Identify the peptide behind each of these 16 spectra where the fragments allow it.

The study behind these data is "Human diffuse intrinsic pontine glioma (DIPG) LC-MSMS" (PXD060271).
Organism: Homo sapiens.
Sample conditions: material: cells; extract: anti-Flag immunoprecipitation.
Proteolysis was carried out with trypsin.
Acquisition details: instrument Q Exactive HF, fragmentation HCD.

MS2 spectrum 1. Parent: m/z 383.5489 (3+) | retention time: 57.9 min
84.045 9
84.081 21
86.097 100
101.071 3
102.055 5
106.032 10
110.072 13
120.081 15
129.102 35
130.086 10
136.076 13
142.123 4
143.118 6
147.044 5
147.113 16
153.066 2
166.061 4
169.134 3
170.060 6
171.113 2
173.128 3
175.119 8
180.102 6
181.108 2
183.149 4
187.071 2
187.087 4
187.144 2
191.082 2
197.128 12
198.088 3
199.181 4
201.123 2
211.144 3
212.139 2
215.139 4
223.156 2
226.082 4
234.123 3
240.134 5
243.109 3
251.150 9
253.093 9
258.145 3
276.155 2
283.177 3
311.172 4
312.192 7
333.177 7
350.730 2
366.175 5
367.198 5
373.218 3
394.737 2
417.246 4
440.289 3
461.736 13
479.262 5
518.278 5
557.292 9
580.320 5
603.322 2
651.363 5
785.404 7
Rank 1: LLHDLQ[Ammonia-loss]IGEK, likely, 70%; alternatively something else, unlikely, 30%
Annotation:
84.045 immonium E-H2O
84.081 immonium K-NH3
86.097 immonium L/I
102.055 immonium E
110.072 immonium H
129.102 y(1)-H2O
130.086 y(1)-NH3
143.118 internal IG-CO
147.113 y(1)
171.113 internal IG
187.071 internal GE
199.181 a(2)
223.156 internal LH-CO
240.134 b(4)^2
251.150 internal LH
253.093 internal HD
258.145 y(2)-H2O
276.155 y(2)
333.177 y(3)
366.175 internal LHD
461.736 y(8)^2
479.262 b(4)
518.278 y(9)^2
557.292 y(5)
785.404 y(7)

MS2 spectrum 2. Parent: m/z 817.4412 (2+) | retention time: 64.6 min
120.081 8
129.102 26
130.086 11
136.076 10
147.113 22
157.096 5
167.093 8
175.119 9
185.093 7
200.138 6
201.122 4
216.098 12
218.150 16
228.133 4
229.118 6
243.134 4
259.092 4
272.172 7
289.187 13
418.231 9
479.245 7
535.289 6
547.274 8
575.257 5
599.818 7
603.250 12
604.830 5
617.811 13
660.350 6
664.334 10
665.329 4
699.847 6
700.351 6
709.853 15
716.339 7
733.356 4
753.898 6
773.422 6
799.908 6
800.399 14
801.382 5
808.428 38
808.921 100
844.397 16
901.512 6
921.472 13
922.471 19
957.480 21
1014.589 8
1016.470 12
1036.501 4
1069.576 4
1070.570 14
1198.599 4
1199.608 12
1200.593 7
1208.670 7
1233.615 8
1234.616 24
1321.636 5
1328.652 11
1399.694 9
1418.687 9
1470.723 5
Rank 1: QPAEH[Carbamidomethyl]LQLLEEAAK, possible, 40%; alternatively something else, possible, 60%
Annotation:
129.102 y(1)-H2O
130.086 y(1)-NH3
147.113 y(1)
200.138 y(2)-H2O
201.122 y(2)-NH3
218.150 y(2)
243.134 internal LE
259.092 internal EE
289.187 y(3)
418.231 y(4)
479.245 b(8)-NH3^2
535.289 b(9)-H2O^2
547.274 y(5)
599.818 b(10)-H2O^2
603.250 b(5)-NH3
604.830 y(10)^2
660.350 y(6)
664.334 b(11)-H2O^2
699.847 b(12)-H2O^2
700.351 b(12)-NH3^2
716.339 b(6)-NH3
733.356 b(6)
808.428 p-H2O^2
808.921 p-NH3^2
844.397 b(7)-NH3
901.512 y(8)
957.480 b(8)-NH3
1014.589 y(9)
1069.576 b(9)-H2O
1070.570 b(9)-NH3
1198.599 b(10)-H2O
1199.608 b(10)-NH3
1208.670 y(10)
1328.652 b(11)-NH3
1399.694 b(12)-NH3
1470.723 b(13)-NH3

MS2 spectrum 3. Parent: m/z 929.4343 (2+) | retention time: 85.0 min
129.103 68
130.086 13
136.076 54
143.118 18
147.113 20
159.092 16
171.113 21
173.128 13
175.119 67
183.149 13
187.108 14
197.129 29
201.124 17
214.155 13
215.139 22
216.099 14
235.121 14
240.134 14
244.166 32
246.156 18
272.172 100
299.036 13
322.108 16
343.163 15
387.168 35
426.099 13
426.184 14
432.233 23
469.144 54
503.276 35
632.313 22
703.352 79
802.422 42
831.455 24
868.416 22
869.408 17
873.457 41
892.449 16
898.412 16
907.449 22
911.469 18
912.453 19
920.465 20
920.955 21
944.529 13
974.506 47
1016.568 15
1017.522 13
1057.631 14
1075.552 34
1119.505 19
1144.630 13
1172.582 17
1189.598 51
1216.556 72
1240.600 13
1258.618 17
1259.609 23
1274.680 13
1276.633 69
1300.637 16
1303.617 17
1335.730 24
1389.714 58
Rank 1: AVC[Trioxidation]M[Oxidation]LSNTTAVAEAWAR, probable, 90%
Annotation:
143.118 a(2)
159.092 immonium W
171.113 b(2)
173.128 internal LS-CO
175.119 y(1)
201.124 internal LS
216.099 internal NT
246.156 y(2)
299.036 internal C[Trioxidation]M[Oxidation]
322.108 b(3)
387.168 internal EAW
432.233 y(3)
469.144 b(4)
503.276 y(4)
632.313 y(5)
703.352 y(6)
802.422 y(7)
873.457 y(8)
974.506 y(9)
1075.552 y(10)
1172.582 y(11)-NH3
1189.598 y(11)
1258.618 y(12)-H2O
1259.609 y(12)-NH3
1276.633 y(12)
1389.714 y(13)

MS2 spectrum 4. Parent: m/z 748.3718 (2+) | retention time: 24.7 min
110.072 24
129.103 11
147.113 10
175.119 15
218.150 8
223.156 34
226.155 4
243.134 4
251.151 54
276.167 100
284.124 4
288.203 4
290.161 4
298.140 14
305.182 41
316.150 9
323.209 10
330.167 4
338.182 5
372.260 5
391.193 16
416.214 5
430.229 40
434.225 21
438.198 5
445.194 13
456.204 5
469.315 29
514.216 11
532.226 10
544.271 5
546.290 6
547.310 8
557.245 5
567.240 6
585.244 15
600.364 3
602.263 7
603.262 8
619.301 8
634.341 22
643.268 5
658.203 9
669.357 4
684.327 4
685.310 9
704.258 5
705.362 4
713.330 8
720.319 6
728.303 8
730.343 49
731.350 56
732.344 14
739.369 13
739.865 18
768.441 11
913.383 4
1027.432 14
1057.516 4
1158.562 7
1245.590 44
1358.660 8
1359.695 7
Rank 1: HLSTC[Propionamide]DGQNPPKK, likely, 75%; alternatively something else, unlikely, 25%
Annotation:
110.072 immonium H
129.103 y(1)-H2O
147.113 y(1)
223.156 a(2)
251.151 b(2)
323.209 internal PPK
338.182 b(3)
372.260 y(3)
469.315 y(4)
514.216 b(9)^2
602.263 b(11)-H2O^2
728.303 b(6)
739.369 p-H2O^2
739.865 p-NH3^2
768.441 y(7)
913.383 b(8)
1027.432 b(9)
1057.516 y(9)
1158.562 y(10)
1245.590 y(11)
1358.660 y(12)

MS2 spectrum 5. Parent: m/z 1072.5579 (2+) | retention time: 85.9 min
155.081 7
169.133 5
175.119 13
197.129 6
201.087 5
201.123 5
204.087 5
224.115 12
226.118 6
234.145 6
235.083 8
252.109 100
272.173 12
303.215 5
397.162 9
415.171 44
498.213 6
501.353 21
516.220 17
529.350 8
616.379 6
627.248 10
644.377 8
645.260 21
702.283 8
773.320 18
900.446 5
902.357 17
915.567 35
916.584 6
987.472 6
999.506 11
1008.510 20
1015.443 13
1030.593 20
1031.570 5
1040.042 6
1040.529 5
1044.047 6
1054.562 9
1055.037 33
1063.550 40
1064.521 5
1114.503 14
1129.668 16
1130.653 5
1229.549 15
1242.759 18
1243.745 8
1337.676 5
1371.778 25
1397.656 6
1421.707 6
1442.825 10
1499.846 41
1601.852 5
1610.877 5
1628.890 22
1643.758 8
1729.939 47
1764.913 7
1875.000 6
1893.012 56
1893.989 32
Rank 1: GH[Carbamidomethyl]YTEGAELVDSVLDVVRK, possible, 55%; alternatively [Carbamidomethyl]-GHYTEGAELVDSVLDVVRK, unlikely, 20%; alternatively something else, unlikely, 25%
Annotation for the leading candidate:
201.087 internal AE
224.115 a(2)
252.109 b(2)
303.215 y(2)
397.162 b(3)-H2O
415.171 b(3)
498.213 b(4)-H2O
501.353 y(4)
516.220 b(4)
616.379 y(5)
627.248 b(5)-H2O
645.260 b(5)
702.283 b(6)
773.320 b(7)
902.357 b(8)
915.567 y(8)
999.506 b(18)^2
1015.443 b(9)
1030.593 y(9)
1044.047 y(18)^2
1063.550 p-H2O^2
1114.503 b(10)
1129.668 y(10)
1229.549 b(11)
1242.759 y(11)
1371.778 y(12)
1397.656 b(13)-H2O
1442.825 y(13)
1499.846 y(14)
1610.877 y(15)-H2O
1628.890 y(15)
1643.758 b(15)
1729.939 y(16)
1875.000 y(17)-H2O
1893.012 y(17)

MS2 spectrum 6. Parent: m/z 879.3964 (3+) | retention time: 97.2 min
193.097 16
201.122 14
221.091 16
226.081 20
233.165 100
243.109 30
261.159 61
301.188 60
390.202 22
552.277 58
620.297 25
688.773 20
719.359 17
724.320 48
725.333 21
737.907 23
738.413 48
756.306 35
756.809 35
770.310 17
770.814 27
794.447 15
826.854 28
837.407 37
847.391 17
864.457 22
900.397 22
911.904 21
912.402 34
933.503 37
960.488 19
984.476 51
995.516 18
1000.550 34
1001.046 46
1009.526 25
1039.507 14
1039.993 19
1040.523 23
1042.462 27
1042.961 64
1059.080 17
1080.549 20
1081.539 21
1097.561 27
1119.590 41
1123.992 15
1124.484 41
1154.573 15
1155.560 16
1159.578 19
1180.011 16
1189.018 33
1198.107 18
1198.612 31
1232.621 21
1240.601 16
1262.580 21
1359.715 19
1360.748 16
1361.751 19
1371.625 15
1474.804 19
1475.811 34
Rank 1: LFEYGGFPPESNYLFLGDYVDR with a calcium ion in place of two protons (+37.947 Da); the site is not settled, possible, 40%; alternatively something else, possible, 60%
Annotation:
233.165 a(2)
261.159 b(2)
390.202 b(3)
552.277 y(4)
724.320 y(6)
837.407 y(7)
911.904 y(15)^2
912.402 y(15)^2 iso1
984.476 y(8)
1042.462 y(18)^2
1042.961 y(18)^2 iso1
1097.561 y(9)
1123.992 y(19)^2

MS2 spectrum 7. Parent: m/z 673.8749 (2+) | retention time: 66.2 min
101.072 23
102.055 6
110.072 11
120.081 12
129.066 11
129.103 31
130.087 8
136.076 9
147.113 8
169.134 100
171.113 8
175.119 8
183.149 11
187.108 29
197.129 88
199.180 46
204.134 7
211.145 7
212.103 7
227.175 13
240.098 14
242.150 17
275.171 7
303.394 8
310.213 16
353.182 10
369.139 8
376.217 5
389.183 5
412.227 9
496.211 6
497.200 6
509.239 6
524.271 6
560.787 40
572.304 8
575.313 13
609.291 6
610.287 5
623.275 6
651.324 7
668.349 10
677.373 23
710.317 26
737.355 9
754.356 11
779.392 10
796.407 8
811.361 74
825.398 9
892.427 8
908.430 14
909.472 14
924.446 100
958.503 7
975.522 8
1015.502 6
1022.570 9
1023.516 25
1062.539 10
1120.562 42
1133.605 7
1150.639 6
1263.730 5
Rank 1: LIPVITSNC[Propionamide]TSK, likely, 70%; alternatively something else, unlikely, 30%
Annotation:
129.103 y(1)-H2O
130.087 y(1)-NH3
147.113 y(1)
199.180 a(2)
227.175 b(2)
310.213 internal IPV
509.239 y(4)
560.787 y(10)^2
623.275 y(5)
710.317 y(6)
811.361 y(7)
924.446 y(8)
1023.516 y(9)
1120.562 y(10)

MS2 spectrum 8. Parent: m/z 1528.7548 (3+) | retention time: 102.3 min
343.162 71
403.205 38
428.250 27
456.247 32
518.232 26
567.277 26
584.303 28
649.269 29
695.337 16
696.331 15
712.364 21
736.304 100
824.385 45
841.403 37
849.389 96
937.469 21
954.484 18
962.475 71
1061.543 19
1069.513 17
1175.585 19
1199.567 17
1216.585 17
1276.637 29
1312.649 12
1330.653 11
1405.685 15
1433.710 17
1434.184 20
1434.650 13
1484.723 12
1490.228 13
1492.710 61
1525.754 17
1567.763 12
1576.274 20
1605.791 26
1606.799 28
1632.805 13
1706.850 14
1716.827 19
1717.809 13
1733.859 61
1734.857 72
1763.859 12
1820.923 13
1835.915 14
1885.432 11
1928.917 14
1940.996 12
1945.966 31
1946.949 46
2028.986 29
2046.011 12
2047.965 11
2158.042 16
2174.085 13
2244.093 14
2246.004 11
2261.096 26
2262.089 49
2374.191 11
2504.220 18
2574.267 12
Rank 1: VDSLTDEIKFFKC[Carbamidomethyl]LYEGEITQIQSH[Oxidation]ISDTSIVLSMDNNR with a sodium ion in place of a proton (+21.982 Da) (unlocalised), unlikely, 30%; alternatively something else, likely, 70%
Annotation:
403.205 y(3)
518.232 y(4)
649.269 y(5)
736.304 y(6)
849.389 y(7)
1061.543 y(9)
1434.184 b(24)^2
1434.650 y(13)-NH3
1490.228 y(26)^2
1605.791 b(13)
1606.799 b(13) iso1
1717.809 y(15)
2028.986 y(18)-NH3
2046.011 y(18)
2174.085 y(19)
2574.267 y(23)

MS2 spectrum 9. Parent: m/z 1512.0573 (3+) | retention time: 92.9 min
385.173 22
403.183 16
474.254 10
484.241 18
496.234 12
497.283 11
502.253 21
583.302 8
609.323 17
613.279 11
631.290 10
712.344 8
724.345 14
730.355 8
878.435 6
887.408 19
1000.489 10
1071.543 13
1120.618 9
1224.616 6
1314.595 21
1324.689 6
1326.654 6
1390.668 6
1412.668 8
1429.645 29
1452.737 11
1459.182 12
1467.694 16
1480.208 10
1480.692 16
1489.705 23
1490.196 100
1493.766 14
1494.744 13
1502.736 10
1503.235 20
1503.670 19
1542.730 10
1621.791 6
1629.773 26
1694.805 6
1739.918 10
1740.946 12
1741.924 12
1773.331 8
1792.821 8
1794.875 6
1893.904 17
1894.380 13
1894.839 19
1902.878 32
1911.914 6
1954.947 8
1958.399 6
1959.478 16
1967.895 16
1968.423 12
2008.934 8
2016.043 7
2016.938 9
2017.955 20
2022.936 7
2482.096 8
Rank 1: VSDTVVEPYNATLSVHQLVENTDETYSIDNEALYDIC[Carbamidomethyl]FR[Methyl], possible, 40%; alternatively something else, possible, 60%
Annotation:
385.173 b(4)-H2O
403.183 b(4)
474.254 a(5)
484.241 b(5)-H2O
496.234 y(3)
502.253 b(5)
583.302 b(6)-H2O
609.323 y(4)
712.344 b(7)-H2O
724.345 y(5)
730.355 b(7)
887.408 y(6)
1000.489 y(7)
1071.543 y(8)
1314.595 y(10)
1429.645 y(11)
1542.730 y(12)
1629.773 y(13)
1694.805 b(16)-H2O
1792.821 y(14)
1893.904 y(15)
1894.380 y(32)-NH3^2
1902.878 y(32)^2
1958.399 y(33)-H2O^2
2016.938 y(34)^2
2022.936 y(16)
2482.096 y(20)

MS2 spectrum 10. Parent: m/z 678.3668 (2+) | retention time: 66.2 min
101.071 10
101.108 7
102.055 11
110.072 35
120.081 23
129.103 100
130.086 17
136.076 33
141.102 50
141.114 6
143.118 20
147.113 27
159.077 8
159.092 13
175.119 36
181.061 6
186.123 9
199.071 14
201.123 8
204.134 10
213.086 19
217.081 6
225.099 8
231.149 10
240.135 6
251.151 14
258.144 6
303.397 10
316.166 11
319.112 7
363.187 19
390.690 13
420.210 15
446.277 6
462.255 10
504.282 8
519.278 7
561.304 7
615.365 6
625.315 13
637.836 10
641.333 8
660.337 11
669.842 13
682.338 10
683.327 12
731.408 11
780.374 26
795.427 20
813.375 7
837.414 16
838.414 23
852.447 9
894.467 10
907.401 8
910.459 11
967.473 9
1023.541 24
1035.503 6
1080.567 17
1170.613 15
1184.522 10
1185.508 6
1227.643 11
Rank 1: no peptide assigned

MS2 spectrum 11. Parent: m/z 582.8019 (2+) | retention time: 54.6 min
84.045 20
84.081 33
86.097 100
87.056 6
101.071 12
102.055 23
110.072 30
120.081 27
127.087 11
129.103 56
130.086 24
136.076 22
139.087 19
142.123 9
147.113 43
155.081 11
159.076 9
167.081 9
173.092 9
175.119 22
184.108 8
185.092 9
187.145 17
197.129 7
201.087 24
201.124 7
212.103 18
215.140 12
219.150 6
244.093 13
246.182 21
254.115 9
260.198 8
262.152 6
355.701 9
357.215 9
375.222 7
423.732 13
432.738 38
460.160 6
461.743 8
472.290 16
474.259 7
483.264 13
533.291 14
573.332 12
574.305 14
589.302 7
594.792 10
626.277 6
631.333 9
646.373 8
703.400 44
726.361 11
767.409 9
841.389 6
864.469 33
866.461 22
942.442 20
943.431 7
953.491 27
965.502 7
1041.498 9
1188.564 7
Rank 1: [Carbamidomethyl]-GPSYGLSAEVK, likely, 70%; alternatively something else, unlikely, 30%
Annotation:
84.045 immonium E-H2O
84.081 immonium K-NH3
86.097 immonium L/I
87.056 a(1)
102.055 immonium E
129.103 y(1)-H2O
130.086 y(1)-NH3
136.076 immonium Y
147.113 y(1)
184.108 a(2)
212.103 b(2)
246.182 y(2)
357.215 y(3)-H2O
375.222 y(3)
533.291 y(5)
646.373 y(6)
703.400 y(7)
866.461 y(8)
953.491 y(9)

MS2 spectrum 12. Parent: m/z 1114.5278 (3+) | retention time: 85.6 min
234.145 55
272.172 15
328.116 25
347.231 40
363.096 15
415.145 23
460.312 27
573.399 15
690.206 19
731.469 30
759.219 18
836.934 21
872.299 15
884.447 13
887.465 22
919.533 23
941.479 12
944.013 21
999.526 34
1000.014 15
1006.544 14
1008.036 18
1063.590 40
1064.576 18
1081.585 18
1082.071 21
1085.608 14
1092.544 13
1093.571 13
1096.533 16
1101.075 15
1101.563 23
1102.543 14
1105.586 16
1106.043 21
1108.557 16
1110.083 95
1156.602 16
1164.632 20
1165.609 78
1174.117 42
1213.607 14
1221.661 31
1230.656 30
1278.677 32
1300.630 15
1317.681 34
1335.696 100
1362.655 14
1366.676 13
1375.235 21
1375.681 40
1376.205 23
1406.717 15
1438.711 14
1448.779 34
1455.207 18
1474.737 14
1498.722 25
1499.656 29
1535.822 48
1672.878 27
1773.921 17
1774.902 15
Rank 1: ESESC[Carbamidomethyl]DC[Propionamide]LQGFQLTHSLGGGTGSGMGTLLISK, likely, 75%; alternatively something else, unlikely, 25%
Annotation:
234.145 y(2)
328.116 b(3)-H2O
347.231 y(3)
363.096 internal SC[Carbamidomethyl]D
415.145 b(4)-H2O
460.312 y(4)
573.399 y(5)
690.206 b(6)-H2O
731.469 y(7)
836.934 y(18)^2
887.465 y(19)^2
919.533 y(9)
944.013 y(20)^2
999.526 y(21)-NH3^2
1008.036 y(21)^2
1063.590 y(11)
1081.585 y(22)^2
1101.075 y(23)-H2O^2
1101.563 y(23)-NH3^2
1110.083 y(23)^2
1164.632 y(12)
1165.609 y(24)-NH3^2
1174.117 y(24)^2
1221.661 y(13)
1230.656 y(25)^2
1278.677 y(14)
1317.681 y(26)^2
1335.696 y(15)
1366.676 y(27)-NH3^2
1448.779 y(16)
1455.207 y(28)^2
1498.722 y(29)^2
1535.822 y(17)
1672.878 y(18)
1773.921 y(19)

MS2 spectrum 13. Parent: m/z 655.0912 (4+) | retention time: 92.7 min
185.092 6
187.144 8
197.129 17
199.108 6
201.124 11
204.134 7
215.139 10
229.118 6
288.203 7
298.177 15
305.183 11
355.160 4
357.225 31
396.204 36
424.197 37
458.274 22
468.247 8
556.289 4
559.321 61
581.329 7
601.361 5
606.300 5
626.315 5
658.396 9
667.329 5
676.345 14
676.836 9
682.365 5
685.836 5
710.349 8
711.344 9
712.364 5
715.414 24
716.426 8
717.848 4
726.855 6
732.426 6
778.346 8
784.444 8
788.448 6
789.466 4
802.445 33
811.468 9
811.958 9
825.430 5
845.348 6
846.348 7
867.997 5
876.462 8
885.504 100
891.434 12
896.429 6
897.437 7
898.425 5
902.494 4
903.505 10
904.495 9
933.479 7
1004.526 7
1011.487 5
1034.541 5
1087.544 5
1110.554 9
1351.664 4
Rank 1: LTTPTYGDLNHLVSATMSGVTTS[Dehydrated]LR, unlikely, 35%; alternatively something else, likely, 65%
Annotation:
187.144 a(2)
197.129 b(2)-H2O
215.139 b(2)
288.203 y(2)
298.177 b(3)-H2O
357.225 y(3)
458.274 y(4)
559.321 y(5)
658.396 y(6)
715.414 y(7)
784.444 y(8)-H2O
802.445 y(8)
876.462 y(17)-NH3^2
933.479 y(9)
1034.541 y(10)

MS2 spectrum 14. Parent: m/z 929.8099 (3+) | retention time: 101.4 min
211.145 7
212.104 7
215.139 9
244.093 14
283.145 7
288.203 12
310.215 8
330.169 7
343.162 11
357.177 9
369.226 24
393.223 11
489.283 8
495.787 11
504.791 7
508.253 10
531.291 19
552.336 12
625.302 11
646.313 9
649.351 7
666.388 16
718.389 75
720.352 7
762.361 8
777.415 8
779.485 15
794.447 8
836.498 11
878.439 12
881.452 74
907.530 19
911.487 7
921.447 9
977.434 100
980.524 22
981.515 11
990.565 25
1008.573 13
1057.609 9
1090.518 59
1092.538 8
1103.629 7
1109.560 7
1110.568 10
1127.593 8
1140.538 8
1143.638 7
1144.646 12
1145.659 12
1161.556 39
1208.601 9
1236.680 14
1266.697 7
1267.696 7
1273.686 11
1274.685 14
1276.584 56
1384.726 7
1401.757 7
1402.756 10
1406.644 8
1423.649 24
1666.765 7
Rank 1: IPVIENLGATLDQFDAID[Dehydrated]FSDNEIR, possible, 60%; alternatively IPVIENLGATLDQFDAIDFS[Dehydrated]DNEIR, unlikely, 25%; alternatively something else, unlikely, 15%
Annotation for the leading candidate:
211.145 b(2)
215.139 internal TL
244.093 internal EN
288.203 y(2)
310.215 b(3)
330.169 internal TLD
357.177 internal IEN
531.291 y(4)
552.336 b(5)
646.313 y(5)
649.351 b(6)-NH3
666.388 b(6)
836.498 b(8)
907.530 b(9)
977.434 y(8)
990.565 b(10)-H2O
1008.573 b(10)
1090.518 y(9)
1103.629 b(11)-H2O
1161.556 y(10)
1236.680 b(12)
1276.584 y(11)
1406.644 y(12)-NH3
1423.649 y(12)
1666.765 y(14)

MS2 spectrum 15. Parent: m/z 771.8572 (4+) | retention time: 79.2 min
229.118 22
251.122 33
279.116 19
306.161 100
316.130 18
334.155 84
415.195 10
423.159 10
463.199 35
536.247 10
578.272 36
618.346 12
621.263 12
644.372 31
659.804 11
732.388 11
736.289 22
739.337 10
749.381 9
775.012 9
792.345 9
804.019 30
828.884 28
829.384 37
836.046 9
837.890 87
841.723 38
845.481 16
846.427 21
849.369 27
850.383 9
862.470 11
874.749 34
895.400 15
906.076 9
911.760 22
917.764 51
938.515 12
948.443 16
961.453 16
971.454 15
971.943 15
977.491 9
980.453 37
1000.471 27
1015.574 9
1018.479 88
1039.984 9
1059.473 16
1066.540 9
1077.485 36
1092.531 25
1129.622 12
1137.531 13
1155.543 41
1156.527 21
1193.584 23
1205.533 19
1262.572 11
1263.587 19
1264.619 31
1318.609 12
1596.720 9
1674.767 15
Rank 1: unassigned

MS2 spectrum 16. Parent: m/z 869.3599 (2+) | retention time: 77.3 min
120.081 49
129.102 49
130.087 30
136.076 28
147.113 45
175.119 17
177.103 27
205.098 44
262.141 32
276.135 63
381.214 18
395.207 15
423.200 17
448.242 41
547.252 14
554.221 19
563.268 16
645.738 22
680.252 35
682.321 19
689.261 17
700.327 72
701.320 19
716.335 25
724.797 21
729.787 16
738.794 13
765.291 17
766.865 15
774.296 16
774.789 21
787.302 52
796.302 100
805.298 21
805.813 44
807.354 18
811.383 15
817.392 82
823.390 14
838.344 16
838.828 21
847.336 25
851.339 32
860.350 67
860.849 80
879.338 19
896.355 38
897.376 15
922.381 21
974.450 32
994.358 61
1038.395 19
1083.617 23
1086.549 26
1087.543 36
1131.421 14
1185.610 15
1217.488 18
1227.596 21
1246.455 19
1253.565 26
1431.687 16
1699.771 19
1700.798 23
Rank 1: GFAFVTFDDHDSVDK plus a calcium ion in place of two protons (+37.947 Da), site not determined, probable, 90%
Annotation:
120.081 immonium F
129.102 y(1)-H2O
130.087 y(1)-NH3
147.113 y(1)
177.103 a(2)
205.098 b(2)
262.141 y(2)
276.135 b(3)
395.207 a(4)
423.200 b(4)
448.242 y(4)
563.268 y(5)
645.738 b(11)^2
680.252 b(12)-H2O^2
682.321 y(6)-H2O
689.261 b(12)^2
700.327 y(6)
729.787 b(13)-H2O^2
738.794 b(13)^2
787.302 b(14)-H2O^2
796.302 b(14)^2
860.350 p-H2O^2
860.849 p-NH3^2
1038.395 b(9)